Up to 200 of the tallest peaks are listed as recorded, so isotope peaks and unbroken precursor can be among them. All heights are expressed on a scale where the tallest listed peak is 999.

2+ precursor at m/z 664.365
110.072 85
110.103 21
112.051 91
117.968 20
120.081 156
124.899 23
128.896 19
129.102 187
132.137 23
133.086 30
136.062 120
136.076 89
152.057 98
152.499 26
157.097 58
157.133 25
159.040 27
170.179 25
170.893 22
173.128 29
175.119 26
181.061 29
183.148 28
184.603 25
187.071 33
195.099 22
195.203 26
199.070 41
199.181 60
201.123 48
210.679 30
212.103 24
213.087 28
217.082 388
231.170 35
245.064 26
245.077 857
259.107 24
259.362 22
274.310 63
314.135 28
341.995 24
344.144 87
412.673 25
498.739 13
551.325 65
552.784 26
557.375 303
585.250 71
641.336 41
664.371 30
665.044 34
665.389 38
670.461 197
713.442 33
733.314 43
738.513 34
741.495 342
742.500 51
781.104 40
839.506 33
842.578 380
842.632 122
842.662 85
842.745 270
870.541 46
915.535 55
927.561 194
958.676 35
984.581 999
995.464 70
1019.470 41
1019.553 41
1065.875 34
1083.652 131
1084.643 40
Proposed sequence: DEVGGEALGRLLV
Probability correct: 0.99
PTMs: none; Formula: C57H98N16O20; Calculated mass: 1326.7143 Da; Measured neutral mass: 1326.715 Da
Annotated peaks: 129.102 is internal-VG-CO; 157.097 is internal-VG; 187.071 is internal-GE; 217.082 is a2; 231.170 is y2; 245.077 is b2; 344.144 is b3; 557.375 is y5; 670.461 is y6; 741.495 is y7; 742.500 is y7 isotope; 870.541 is y8; 927.561 is y9; 984.581 is y10; 1083.652 is y11

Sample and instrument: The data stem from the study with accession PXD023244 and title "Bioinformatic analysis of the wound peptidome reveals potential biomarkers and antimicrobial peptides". The biological material was derived from Homo sapiens. The sample: material: wound fluid; method: Q Exactive HF-X, label free, data-dependent acquisition. The experiment did not involve protease digestion of the sample.